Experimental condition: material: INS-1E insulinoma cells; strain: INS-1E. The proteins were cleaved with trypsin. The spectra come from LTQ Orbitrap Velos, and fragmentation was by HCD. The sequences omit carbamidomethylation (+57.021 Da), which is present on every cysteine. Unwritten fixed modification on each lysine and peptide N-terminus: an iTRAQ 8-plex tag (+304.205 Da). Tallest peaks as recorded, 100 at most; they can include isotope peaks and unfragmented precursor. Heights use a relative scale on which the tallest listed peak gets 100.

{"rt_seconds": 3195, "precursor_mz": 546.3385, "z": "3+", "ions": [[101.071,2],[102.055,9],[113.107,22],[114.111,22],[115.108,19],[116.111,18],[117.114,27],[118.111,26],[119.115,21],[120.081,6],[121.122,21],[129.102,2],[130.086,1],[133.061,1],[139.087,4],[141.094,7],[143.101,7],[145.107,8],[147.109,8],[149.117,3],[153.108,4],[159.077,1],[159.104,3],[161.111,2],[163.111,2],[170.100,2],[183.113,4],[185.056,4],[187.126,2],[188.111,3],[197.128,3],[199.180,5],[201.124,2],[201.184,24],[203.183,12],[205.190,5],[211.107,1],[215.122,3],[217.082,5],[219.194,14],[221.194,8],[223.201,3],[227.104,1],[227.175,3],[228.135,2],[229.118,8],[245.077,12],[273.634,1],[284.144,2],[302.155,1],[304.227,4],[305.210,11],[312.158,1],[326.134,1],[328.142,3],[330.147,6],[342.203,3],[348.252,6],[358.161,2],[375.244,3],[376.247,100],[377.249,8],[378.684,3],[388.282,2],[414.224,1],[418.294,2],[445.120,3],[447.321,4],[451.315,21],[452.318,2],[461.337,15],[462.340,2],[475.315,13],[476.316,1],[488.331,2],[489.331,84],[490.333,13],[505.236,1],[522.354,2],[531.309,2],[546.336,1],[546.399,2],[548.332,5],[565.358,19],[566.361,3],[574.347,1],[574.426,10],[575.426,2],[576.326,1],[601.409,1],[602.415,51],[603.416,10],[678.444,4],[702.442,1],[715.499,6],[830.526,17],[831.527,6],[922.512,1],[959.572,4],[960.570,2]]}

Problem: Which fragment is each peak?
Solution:
imm E: 102.055
tag reporter: 113.107
tag reporter: 114.111
tag reporter: 115.108
tag reporter: 116.111
tag reporter: 117.114
tag reporter: 118.111
tag reporter: 119.115
tag reporter: 121.122
internal LL-CO: 199.180
internal ID-CO: 201.124
internal DE-CO: 217.082
internal LL: 227.175
internal LN: 228.135
internal ID: 229.118
internal DE: 245.077
tag ion: 305.210
internal LID: 342.203
a1: 348.252
internal IDE: 358.161
b1: 376.247
b1 13C: 377.249
y1: 451.315
y1 13C: 452.318
a2: 461.337
a2 13C: 462.340
b2: 489.331
b2 13C: 490.333
p+++: 546.336
y2-NH3: 548.332
y2: 565.358
y2 13C: 566.361
a3: 574.426
a3 13C: 575.426
b3: 602.415
b3 13C: 603.416
y3: 678.444
b4: 715.499
b5: 830.526
b5 13C: 831.527
y5: 922.512
b6: 959.572
b6 13C: 960.570

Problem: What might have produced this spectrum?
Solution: ALLIDELNK, near certain

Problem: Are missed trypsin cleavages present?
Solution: Zero.

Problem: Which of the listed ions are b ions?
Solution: b1, b2, b3, b4, b5 and b6.